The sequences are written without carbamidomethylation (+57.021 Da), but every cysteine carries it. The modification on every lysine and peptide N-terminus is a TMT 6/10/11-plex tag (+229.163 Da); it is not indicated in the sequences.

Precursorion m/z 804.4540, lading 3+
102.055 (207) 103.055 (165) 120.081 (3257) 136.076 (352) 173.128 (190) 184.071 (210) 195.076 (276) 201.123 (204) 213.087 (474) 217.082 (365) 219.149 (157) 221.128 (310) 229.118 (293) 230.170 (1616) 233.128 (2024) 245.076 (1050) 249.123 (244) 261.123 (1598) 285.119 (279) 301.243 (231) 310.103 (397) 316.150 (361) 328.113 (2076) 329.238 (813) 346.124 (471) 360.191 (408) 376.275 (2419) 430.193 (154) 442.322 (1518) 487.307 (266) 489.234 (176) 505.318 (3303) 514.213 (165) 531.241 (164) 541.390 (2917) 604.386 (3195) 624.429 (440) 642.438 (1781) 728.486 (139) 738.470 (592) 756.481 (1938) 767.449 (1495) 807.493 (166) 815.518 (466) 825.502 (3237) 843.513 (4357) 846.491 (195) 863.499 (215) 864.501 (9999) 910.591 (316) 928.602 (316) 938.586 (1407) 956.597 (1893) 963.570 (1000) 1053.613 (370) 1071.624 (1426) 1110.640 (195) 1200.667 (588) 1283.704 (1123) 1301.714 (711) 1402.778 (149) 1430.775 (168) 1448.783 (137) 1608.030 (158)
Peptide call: VIVTNSIDETFVPYVEK 99%
PTMs: only the fixed ones; Elemental formula: C106[13C]8H181N21[15N]2O33; Calculated monoisotopic mass: 2410.3401 Da; Error: +0.0 ppm; Explained intensity: 95%; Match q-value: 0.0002; Source protein: Pyruvate kinase (pyk, Q99TG5)
Assignments: 102.055 immonium E | 120.081 immonium F | 136.076 immonium Y | 173.128 int. VT-CO | 201.123 int. VT | 217.082 int. DE-CO | 221.128 int. TF-CO | 229.118 int. ID | 230.170 intact tag | 233.128 int. PY-CO | 245.076 int. DE | 249.123 int. TF | 261.123 int. PY | 301.243 a1 | 316.150 int. SID | 328.113 int. DET-H2O | 329.238 b1 | 346.124 int. DET | 360.191 int. VPY | 376.275 y1 | 430.193 int. NSID | 442.322 b2 | 487.307 y2-H2O | 489.234 int. PYVE | 505.318 y2 | 541.390 b3 | 604.386 y3 | 624.429 b4-H2O | 642.438 b4 | 728.486 a5 | 738.470 b5-H2O | 756.481 b5 | 767.449 y4 | 815.518 a6 | 825.502 b6-H2O | 843.513 b6 | 846.491 y5-H2O | 864.501 y5 | 928.602 a7 | 938.586 b7-H2O | 956.597 b7 | 963.570 y6 | 1053.613 b8-H2O | 1071.624 b8 | 1110.640 y7 | 1200.667 b9 | 1283.704 b10-H2O | 1301.714 b10 | 1430.775 b11-H2O | 1448.783 b11

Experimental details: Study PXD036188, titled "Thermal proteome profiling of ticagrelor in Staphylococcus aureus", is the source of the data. Biological source: Staphylococcus aureus. Digested with trypsin. Instrument: Q Exactive.